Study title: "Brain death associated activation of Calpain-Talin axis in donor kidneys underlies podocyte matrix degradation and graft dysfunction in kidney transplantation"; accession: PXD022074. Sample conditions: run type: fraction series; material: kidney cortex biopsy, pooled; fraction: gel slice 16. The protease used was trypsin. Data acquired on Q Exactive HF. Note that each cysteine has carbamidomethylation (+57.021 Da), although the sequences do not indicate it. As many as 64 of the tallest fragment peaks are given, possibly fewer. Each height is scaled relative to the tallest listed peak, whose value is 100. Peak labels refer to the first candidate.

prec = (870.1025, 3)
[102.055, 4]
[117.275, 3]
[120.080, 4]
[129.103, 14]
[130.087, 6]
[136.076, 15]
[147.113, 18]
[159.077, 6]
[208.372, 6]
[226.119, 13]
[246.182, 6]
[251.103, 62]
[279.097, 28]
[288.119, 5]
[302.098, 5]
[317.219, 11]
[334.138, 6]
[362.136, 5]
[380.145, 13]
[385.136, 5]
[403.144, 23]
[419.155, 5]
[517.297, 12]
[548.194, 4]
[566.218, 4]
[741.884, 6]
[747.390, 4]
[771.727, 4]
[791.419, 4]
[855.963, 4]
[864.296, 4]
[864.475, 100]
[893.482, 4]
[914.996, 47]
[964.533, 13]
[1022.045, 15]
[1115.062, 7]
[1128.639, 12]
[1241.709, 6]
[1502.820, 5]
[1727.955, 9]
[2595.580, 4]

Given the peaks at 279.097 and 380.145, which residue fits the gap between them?
Gap of 101.048 observed, consistent with residue mass 101.048 for threonine (T).

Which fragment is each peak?
102.055 -> imm(E), 120.080 -> imm(F), 129.103 -> y1-18, 130.087 -> y1-17, 136.076 -> imm(Y), 147.113 -> y1, 159.077 -> internal-TG, 226.119 -> internal-PQ, 246.182 -> y2, 251.103 -> a2, 279.097 -> b2, 288.119 -> internal-TGE, 302.098 -> internal-GED, 317.219 -> y3, 362.136 -> b3-18, 380.145 -> b3, 403.144 -> internal-TGED, 419.155 -> b4-18, 517.297 -> y5, 548.194 -> b5-18, 566.218 -> b5, 855.963 -> y16-17(2+), 864.475 -> y16(2+), 914.996 -> y17(2+), 964.533 -> y18(2+), 1022.045 -> y19(2+), 1115.062 -> y21(2+), 1128.639 -> y11, 1241.709 -> y12, 1502.820 -> y14, 1727.955 -> y16

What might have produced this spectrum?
{"DYTGEDVTPQNFLAVLRGDAEAVK": 0.99}

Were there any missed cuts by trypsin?
1, namely after R17.